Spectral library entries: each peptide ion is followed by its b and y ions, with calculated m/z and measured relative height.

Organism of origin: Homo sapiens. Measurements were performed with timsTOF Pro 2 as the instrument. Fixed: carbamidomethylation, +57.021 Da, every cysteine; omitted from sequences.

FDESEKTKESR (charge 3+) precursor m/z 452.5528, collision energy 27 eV
482.757 : 517 (y8++); 547.278 : 999 (y9++); 591.270 : 137 (b10++); 604.791 : 796 (y10++); 620.336 : 441 (y5)
748.431 : 588 (y6); 964.506 : 112 (y8)

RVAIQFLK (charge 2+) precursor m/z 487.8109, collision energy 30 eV
260.197 : 524 (y2); 327.214 : 579 (b3); 407.265 : 430 (y3); 440.298 : 814 (b4); 568.357 : 999 (b5)
648.408 : 549 (y5); 715.425 : 420 (b6); 818.513 : 480 (y7); 828.509 : 674 (b7)

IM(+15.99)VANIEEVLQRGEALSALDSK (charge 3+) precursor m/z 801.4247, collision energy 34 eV
261.127 : 568 (b2); 360.195 : 957 (b3); 431.232 : 747 (b4); 462.256 : 436 (y4); 545.275 : 783 (b5)
573.809 : 121 (y11++); 637.839 : 999 (y12++); 658.359 : 63 (b6); 694.381 : 683 (y13++); 787.402 : 605 (b7)
804.446 : 179 (y8); 808.436 : 536 (y15++); 835.433 : 915 (b15++); 872.957 : 825 (y16++); 891.975 : 904 (b16++)
929.499 : 636 (y17++); 986.521 : 620 (y18++); 1015.513 : 641 (b9); 1022.039 : 473 (y19++); 1071.574 : 558 (y20++)
1145.091 : 710 (y21++)

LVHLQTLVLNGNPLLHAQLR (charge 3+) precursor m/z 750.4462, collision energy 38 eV
312.682 : 999 (y5++); 487.299 : 361 (y4); 594.859 : 902 (b11++); 737.442 : 611 (y6); 813.490 : 721 (b15++)
904.561 : 659 (b8); 947.578 : 736 (y8); 950.560 : 930 (y17++)

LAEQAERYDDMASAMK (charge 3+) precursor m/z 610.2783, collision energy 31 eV
436.222 : 658 (y4); 507.260 : 378 (y5); 538.754 : 621 (b9++); 596.267 : 672 (b10++); 638.300 : 490 (y6)
642.309 : 476 (b6); 658.784 : 625 (y11++); 694.303 : 779 (y12++); 758.332 : 710 (y13++); 822.853 : 887 (y14++)
858.372 : 999 (y15++); 868.354 : 331 (y8); 1031.417 : 523 (y9); 1187.518 : 196 (y10)

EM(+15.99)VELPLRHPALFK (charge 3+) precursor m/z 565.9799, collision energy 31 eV
277.085 : 326 (b2); 294.181 : 693 (y2); 407.265 : 364 (y3); 434.761 : 248 (y7++); 505.196 : 115 (b4)
539.830 : 292 (y9++); 561.292 : 356 (b9++); 575.355 : 50 (y5); 596.372 : 207 (y10++); 660.893 : 529 (y11++)
710.427 : 999 (y12++); 712.414 : 149 (y6); 783.945 : 414 (y13++); 981.599 : 25 (y8); 1078.652 : 248 (y9)
1191.736 : 166 (y10)

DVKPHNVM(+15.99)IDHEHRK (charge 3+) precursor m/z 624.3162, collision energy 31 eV
440.273 : 191 (y3); 577.309 : 74 (b5); 583.287 : 900 (b10++); 651.817 : 617 (b11++); 706.374 : 419 (y5)
716.338 : 759 (b12++); 764.875 : 999 (y12++); 821.401 : 500 (y6); 828.923 : 734 (y13++); 934.485 : 506 (y7)